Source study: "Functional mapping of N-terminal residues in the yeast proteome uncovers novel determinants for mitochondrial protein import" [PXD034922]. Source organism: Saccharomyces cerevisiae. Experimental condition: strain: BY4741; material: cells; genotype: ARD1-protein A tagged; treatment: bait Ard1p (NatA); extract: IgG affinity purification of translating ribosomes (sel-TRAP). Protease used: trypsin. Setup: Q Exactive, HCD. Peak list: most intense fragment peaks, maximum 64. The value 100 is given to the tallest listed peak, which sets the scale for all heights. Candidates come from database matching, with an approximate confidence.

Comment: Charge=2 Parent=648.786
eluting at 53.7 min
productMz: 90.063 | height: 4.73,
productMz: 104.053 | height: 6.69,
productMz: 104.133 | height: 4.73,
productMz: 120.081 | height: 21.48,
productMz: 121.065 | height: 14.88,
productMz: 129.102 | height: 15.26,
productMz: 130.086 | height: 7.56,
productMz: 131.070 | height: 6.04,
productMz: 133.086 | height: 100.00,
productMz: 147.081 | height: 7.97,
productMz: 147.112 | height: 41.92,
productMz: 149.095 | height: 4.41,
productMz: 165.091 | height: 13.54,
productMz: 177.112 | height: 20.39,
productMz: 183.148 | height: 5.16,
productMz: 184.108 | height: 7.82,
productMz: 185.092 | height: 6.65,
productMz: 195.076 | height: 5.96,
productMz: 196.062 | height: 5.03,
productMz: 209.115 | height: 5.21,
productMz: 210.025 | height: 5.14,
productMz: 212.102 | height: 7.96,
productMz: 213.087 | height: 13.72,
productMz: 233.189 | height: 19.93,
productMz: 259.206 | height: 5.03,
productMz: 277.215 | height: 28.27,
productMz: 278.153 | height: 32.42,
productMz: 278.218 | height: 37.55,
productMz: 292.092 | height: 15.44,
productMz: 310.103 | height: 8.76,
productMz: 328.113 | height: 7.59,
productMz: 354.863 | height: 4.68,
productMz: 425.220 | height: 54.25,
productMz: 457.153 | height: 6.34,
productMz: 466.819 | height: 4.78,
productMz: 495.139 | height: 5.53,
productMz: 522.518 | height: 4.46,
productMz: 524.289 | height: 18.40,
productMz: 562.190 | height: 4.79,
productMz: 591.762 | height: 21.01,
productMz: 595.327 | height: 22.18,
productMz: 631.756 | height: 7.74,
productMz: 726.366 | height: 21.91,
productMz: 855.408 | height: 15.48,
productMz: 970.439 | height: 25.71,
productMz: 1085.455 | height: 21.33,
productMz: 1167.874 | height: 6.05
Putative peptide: NPDDEMAVFMK
Reliability: very high, 99%
Mods: none
Explained intensity: 53%
Organism: Saccharomyces cerevisiae
Observed mass: 1295.557 Da
Residues the ladder does not order: none
Marked peaks:
productMz: 90.063 | height: 4.73 | id: n/a,
productMz: 104.053 | height: 6.69 | id: M immonium,
productMz: 104.133 | height: 4.73 | id: n/a,
productMz: 120.081 | height: 21.48 | id: F immonium,
productMz: 121.065 | height: 14.88 | id: n/a,
productMz: 129.102 | height: 15.26 | id: y1-H2O,
productMz: 130.086 | height: 7.56 | id: y1-NH3,
productMz: 131.070 | height: 6.04 | id: n/a,
productMz: 133.086 | height: 100.00 | id: n/a,
productMz: 147.081 | height: 7.97 | id: n/a,
productMz: 147.112 | height: 41.92 | id: y1,
productMz: 149.095 | height: 4.41 | id: n/a,
productMz: 165.091 | height: 13.54 | id: n/a,
productMz: 177.112 | height: 20.39 | id: n/a,
productMz: 183.148 | height: 5.16 | id: n/a,
productMz: 184.108 | height: 7.82 | id: a2,
productMz: 185.092 | height: 6.65 | id: int(PD-CO),
productMz: 195.076 | height: 5.96 | id: b2-NH3,
productMz: 196.062 | height: 5.03 | id: n/a,
productMz: 209.115 | height: 5.21 | id: n/a,
productMz: 210.025 | height: 5.14 | id: n/a,
productMz: 212.102 | height: 7.96 | id: b2,
productMz: 213.087 | height: 13.72 | id: int(PD),
productMz: 233.189 | height: 19.93 | id: n/a,
productMz: 259.206 | height: 5.03 | id: n/a,
productMz: 277.215 | height: 28.27 | id: n/a,
productMz: 278.153 | height: 32.42 | id: y2,
productMz: 278.218 | height: 37.55 | id: n/a,
productMz: 292.092 | height: 15.44 | id: n/a,
productMz: 310.103 | height: 8.76 | id: b3-NH3,
productMz: 328.113 | height: 7.59 | id: int(PDD),
productMz: 354.863 | height: 4.68 | id: n/a,
productMz: 425.220 | height: 54.25 | id: y3,
productMz: 457.153 | height: 6.34 | id: int(PDDE),
productMz: 466.819 | height: 4.78 | id: n/a,
productMz: 495.139 | height: 5.53 | id: n/a,
productMz: 522.518 | height: 4.46 | id: n/a,
productMz: 524.289 | height: 18.40 | id: y4,
productMz: 562.190 | height: 4.79 | id: n/a,
productMz: 591.762 | height: 21.01 | id: y10 2+,
productMz: 595.327 | height: 22.18 | id: y5,
productMz: 631.756 | height: 7.74 | id: n/a,
productMz: 726.366 | height: 21.91 | id: y6,
productMz: 855.408 | height: 15.48 | id: y7,
productMz: 970.439 | height: 25.71 | id: y8,
productMz: 1085.455 | height: 21.33 | id: y9,
productMz: 1167.874 | height: 6.05 | id: n/a